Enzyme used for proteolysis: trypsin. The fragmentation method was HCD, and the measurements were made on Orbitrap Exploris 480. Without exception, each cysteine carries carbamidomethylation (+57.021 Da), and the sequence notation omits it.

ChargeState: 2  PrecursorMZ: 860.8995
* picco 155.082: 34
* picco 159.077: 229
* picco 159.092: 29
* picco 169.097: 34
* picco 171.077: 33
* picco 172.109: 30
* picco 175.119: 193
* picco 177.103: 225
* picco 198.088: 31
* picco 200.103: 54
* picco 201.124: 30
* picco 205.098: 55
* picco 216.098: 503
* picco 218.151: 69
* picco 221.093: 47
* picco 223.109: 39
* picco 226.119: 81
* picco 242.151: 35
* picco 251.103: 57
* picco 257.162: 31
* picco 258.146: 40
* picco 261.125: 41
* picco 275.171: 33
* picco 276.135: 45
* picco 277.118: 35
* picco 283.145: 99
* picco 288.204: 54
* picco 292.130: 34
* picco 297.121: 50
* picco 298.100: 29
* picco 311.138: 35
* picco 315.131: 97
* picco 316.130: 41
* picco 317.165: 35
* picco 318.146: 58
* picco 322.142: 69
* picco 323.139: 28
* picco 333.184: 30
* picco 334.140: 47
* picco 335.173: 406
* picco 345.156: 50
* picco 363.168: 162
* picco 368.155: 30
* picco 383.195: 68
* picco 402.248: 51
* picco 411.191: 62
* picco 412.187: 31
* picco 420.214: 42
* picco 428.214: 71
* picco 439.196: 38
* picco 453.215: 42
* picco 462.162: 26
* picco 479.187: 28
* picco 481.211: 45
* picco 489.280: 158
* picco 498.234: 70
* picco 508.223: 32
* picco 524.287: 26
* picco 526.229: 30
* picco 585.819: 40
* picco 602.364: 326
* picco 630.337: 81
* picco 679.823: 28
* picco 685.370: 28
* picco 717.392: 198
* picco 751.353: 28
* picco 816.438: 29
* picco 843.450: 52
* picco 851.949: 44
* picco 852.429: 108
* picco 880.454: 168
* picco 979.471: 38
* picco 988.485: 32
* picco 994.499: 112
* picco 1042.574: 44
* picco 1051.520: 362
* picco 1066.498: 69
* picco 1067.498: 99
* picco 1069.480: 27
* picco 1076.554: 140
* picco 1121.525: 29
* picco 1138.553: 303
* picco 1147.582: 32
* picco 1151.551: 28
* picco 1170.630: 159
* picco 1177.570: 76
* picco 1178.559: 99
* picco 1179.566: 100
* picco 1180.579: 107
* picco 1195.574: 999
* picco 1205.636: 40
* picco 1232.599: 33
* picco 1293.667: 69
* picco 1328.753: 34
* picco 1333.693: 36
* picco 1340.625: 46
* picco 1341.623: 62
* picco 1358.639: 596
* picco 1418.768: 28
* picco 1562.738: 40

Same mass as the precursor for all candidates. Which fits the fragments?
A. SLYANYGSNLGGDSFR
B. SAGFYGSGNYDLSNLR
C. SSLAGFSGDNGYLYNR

SAGFYGSGNYDLSNLR (B).

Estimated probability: 0.99
Fragment assignments:
159.077 → b_2
175.119 → y_1
177.103 → internal GF-CO
198.088 → b_3-H2O
201.124 → internal LS
205.098 → internal GF
216.098 → b_3
221.093 → internal YG
276.135 → internal AGF
283.145 → internal FY-CO
288.204 → y_2
311.138 → internal FY
335.173 → a_4
345.156 → b_4-H2O
363.168 → b_4
402.248 → y_3
439.196 → internal AGFY
489.280 → y_4
498.234 → a_5
508.223 → b_5-H2O
526.229 → b_5
602.364 → y_5
679.823 → y_12++
717.392 → y_6
880.454 → y_7
994.499 → y_8
1051.520 → y_9
1121.525 → y_10-NH3
1138.553 → y_10
1177.570 → y_11-H2O
1195.574 → y_11
1340.625 → y_12-H2O
1341.623 → y_12-NH3
1358.639 → y_12
1562.738 → y_14